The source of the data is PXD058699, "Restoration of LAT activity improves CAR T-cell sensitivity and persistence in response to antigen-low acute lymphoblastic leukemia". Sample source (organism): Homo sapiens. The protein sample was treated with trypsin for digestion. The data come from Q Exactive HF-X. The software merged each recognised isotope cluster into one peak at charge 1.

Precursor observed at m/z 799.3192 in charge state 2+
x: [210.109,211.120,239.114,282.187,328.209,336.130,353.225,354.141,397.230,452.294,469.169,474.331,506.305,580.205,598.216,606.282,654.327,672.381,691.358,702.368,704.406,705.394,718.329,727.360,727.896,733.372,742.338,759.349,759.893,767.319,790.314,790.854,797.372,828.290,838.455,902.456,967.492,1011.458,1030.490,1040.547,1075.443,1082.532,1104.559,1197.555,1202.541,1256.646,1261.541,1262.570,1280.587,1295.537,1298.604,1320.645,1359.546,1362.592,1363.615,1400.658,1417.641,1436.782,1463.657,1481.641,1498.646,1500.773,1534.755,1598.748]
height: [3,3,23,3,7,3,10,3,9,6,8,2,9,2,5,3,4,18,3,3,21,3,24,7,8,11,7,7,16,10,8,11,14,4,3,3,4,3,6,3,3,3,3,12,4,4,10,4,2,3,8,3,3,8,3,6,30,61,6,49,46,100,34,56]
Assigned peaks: 211.120 a2+; 239.114 b2+; 282.187 y2+; 336.130 b3-H2O+; 353.225 y3+; 354.141 b3+; 452.294 y4+; 469.169 b4+; 580.205 b5-H2O+; 598.216 b5+; 672.381 y6+; 767.319 parent-CH4SO++; 790.314 parent-H2O++; 828.290 b7-H3PO4+; 902.456 y8-H3PO4+; 1261.541 y11-H3PO4+; 1295.537 y11-CH4SO+; 1362.592 y12-H3PO4+
Top hit: HTDDEM(ox)T(ph)GYVATR(+6) (prob. 0.99)
PTMs: oxidation on M6, phosphorylation on T7 and a heavy SILAC label on R13
Elemental formula: C55[13C]6H95N18O28PS
Calculated mass: 1596.6223 Da
Error: +1.0 ppm
Intensity explained: 17%
Backbone bonds with an ion: 8 of 12
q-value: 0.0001
From protein: Mitogen-activated protein kinase 14 (MAPK14, Q16539)
Protein's organism: Homo sapiens
Observed mass: 1596.624 Da